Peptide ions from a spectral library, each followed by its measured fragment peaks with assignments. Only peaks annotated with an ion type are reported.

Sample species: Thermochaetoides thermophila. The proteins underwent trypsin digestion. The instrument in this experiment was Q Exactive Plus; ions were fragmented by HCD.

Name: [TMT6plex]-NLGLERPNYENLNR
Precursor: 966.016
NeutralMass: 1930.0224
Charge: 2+
957.504 ... 999 = prec-NH3++
957.009 ... 126 = prec-H2O++
1019.488 ... 112 = y8
175.118 ... 100 = y1
516.287 ... 79 = y4
756.444 ... 77 = b5
879.457 ... 66 = b13++ M+1
344.212 ... 54 = b1
912.545 ... 48 = b6
1415.745 ... 46 = b10
230.169 ... 44 = cleaved tag
895.519 ... 43 = b6-NH3
878.958 ... 42 = b13++
588.297 ... 34 = y9++
457.295 ... 32 = b2
514.317 ... 30 = b3
765.395 ... 29 = b11++
627.401 ... 27 = b4
1175.587 ... 25 = y9
1457.708 ... 22 = y12-NH3
499.261 ... 22 = y4-NH3
1158.561 ... 21 = y9-NH3
272.135 ... 20 = y2-NH3
794.414 ... 20 = y13++
708.375 ... 19 = b10++
1756.900 ... 18 = b13
429.302 ... 18 = a2
821.942 ... 16 = b12++
1387.749 ... 16 = a10
112.087 ... 15 = Imm-R-NH3
905.411 ... 15 = y7-NH3
737.872 ... 14 = y12++
884.553 ... 14 = a6
808.392 ... 14 = y6
316.217 ... 12 = a1
289.161 ... 11 = y2
1398.721 ... 11 = b10-NH3
1570.781 ... 11 = y13-NH3
Certainty: 99%

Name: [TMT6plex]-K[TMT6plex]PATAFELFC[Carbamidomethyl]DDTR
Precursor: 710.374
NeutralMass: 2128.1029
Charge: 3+
276.166 ... 999 = y2
602.359 ... 764 = b7++
658.902 ... 441 = b8++
927.483 ... 357 = b12++
230.170 ... 271 = cleaved tag
587.427 ... 267 = b1
464.304 ... 261 = b5++
537.838 ... 228 = b6++
813.319 ... 225 = y6
926.402 ... 186 = y7
294.217 ... 174 = b1++
428.785 ... 171 = b4++
120.080 ... 149 = Imm-F
175.119 ... 144 = y1
391.192 ... 137 = y3
666.250 ... 121 = y5
1055.446 ... 120 = y8
732.435 ... 117 = b9++
1202.512 ... 107 = y9
869.963 ... 94 = b11++
378.261 ... 91 = b3++
704.370 ... 76 = prec-H2O+++
1203.706 ... 75 = b7
1542.685 ... 65 = y13
1273.550 ... 60 = y10
927.600 ... 55 = b5
391.091 ... 51 = internal C[Carbamidomethyl]DD
559.431 ... 49 = a1
812.451 ... 41 = b10++
Certainty: 99%

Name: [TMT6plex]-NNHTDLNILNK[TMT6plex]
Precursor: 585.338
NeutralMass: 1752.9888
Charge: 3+
519.761 ... 999 = b7++
603.401 ... 904 = y3
406.197 ... 882 = b5++
490.318 ... 785 = y2
462.739 ... 361 = b6++
230.170 ... 302 = cleaved tag
376.275 ... 234 = y1
716.486 ... 196 = y4
397.192 ... 169 = b5-H2O++
511.250 ... 166 = b7-NH3++
510.756 ... 149 = b7-H2O++
830.530 ... 148 = y5
811.390 ... 146 = b5
595.314 ... 142 = b3
458.255 ... 140 = b2
348.684 ... 123 = b4++
298.160 ... 111 = b3++
1038.516 ... 100 = b7
110.071 ... 89 = Imm-H
473.291 ... 79 = y2-NH3
397.686 ... 73 = b5-NH3++
696.362 ... 44 = b4
924.472 ... 43 = b6
943.613 ... 43 = y6
228.134 ... 43 = internal LN
200.139 ... 41 = internal LN-CO
1058.641 ... 39 = y7
453.734 ... 39 = b6-H2O++
813.502 ... 38 = y5-NH3
339.679 ... 37 = b4-H2O++
567.793 ... 36 = b8-NH3++
567.314 ... 35 = a3
Certainty: 99%

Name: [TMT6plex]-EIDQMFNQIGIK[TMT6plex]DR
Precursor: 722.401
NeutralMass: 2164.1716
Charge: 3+
230.170 ... 999 = cleaved tag
175.119 ... 804 = y1
587.322 ... 665 = b3
715.382 ... 630 = b4
846.422 ... 624 = b5
996.032 ... 605 = b13++
120.081 ... 580 = Imm-F
716.723 ... 544 = prec-NH3+++
817.509 ... 469 = y5
789.935 ... 410 = y11++
847.436 ... 356 = y12++
359.212 ... 293 = b1
800.484 ... 269 = y5-NH3
903.991 ... 227 = y13++
993.488 ... 212 = b6
930.594 ... 172 = y6
331.217 ... 140 = a1
1172.694 ... 140 = y8
1107.528 ... 138 = b7
913.565 ... 137 = y6-NH3
781.422 ... 135 = y11-NH3++
660.383 ... 128 = y9++
104.053 ... 114 = Imm-M
630.379 ... 110 = y3-NH3
1235.586 ... 103 = b8
725.902 ... 97 = y10++
Certainty: 90%

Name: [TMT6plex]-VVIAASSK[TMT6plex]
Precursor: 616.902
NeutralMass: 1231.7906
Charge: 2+
230.170 ... 999 = cleaved tag
904.565 ... 829 = y7
692.413 ... 806 = y5
329.238 ... 782 = b1
428.306 ... 770 = b2
805.497 ... 719 = y6
541.390 ... 510 = b3
621.375 ... 461 = y4
612.428 ... 390 = b4
301.243 ... 382 = a1
550.339 ... 326 = y3
376.275 ... 251 = y1
683.464 ... 236 = b5
463.307 ... 170 = y2
770.497 ... 138 = b6
607.895 ... 120 = prec-H2O++
400.310 ... 91 = a2
513.397 ... 54 = a3
839.520 ... 52 = b7-H2O
857.532 ... 46 = b7
Certainty: 99%